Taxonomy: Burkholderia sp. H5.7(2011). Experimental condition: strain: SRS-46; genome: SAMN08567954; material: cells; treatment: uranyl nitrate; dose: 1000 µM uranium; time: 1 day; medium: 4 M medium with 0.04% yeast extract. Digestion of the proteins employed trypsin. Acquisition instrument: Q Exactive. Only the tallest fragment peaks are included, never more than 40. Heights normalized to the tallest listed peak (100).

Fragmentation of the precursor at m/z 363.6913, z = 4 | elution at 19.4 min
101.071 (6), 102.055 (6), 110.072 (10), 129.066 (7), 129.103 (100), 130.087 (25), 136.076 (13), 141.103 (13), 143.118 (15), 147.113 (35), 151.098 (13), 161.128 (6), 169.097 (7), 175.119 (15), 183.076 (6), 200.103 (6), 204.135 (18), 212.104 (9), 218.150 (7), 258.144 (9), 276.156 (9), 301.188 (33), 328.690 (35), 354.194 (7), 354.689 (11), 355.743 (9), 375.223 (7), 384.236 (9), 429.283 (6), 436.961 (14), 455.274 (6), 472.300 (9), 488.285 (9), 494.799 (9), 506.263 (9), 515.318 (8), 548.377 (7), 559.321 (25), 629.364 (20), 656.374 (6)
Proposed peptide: AQADKEVSAVKPGK, carrying an aluminium ion in place of three protons (+23.958 Da) at an undetermined site (uncertain)
Precursor neutral mass: 1450.736 Da
Fragment annotation:
| m/z | ion |
|---|---|
| 101.071 | Imm-Q |
| 102.055 | Imm-E |
| 129.103 | y1-H2O |
| 130.087 | y1-NH3 |
| 147.113 | y1 |
| 151.098 | y3(2+) |
| 183.076 | b2-NH3 |
| 200.103 | b2 |
| 204.135 | y2 |
| 258.144 | int(VSA) |
| 301.188 | y3 |
| 429.283 | y4 |